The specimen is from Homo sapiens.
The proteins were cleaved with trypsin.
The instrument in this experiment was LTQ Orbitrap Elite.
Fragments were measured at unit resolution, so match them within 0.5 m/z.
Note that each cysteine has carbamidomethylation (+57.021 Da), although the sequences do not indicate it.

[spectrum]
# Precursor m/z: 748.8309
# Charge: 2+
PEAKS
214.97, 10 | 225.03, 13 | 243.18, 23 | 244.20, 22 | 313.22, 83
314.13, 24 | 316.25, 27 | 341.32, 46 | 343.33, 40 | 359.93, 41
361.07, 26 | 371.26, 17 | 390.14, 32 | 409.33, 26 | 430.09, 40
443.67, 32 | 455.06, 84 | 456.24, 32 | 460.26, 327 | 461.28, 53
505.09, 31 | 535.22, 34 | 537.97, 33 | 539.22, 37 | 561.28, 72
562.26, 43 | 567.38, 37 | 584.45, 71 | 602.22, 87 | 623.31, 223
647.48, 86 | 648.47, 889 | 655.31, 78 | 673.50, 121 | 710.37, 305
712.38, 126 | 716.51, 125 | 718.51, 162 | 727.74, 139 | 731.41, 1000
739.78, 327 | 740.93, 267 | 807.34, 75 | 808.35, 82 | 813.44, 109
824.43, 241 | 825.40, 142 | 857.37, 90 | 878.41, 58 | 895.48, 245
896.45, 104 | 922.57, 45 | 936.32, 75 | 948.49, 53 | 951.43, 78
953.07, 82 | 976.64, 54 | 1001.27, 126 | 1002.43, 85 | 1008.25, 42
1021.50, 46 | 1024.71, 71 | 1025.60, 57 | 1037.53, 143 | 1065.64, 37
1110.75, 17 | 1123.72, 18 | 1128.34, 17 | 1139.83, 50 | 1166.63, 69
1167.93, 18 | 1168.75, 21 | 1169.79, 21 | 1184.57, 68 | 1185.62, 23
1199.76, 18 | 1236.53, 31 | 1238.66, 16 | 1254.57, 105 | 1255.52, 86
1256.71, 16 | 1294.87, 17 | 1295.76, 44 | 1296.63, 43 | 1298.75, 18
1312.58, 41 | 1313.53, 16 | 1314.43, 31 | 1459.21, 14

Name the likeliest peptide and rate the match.
EIDDEANSYFQR[+10.0083]
Estimated confidence: 0.99
Also possible: none found

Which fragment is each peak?
243.18 b2 | 313.22 y2 | 460.26 y3 | 461.28 y3 iso1 | 602.22 b5 | 623.31 y4 | 655.31 b6-H2O | 673.50 b6 | 710.37 y5 | 739.78 precursor-H2O^2+ | 807.34 y6-NH3 | 824.43 y6 | 825.40 y6 iso1 | 857.37 b8-NH3 | 878.41 y7-NH3 | 895.48 y7 | 896.45 y7 iso1 | 1037.53 b9 | 1166.63 b10-H2O | 1184.57 b10 | 1185.62 b10 iso1 | 1236.53 y10-H2O | 1254.57 y10 | 1255.52 y10 iso1 | 1312.58 b11 | 1313.53 b11 iso1

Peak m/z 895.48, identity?
Identity of m/z 895.48: y7 - the last 7 residues (ANSYFQR), charge 1+.

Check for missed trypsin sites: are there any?
There are none.

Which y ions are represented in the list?
y2, y3, y4, y5, y6, y7 and y10.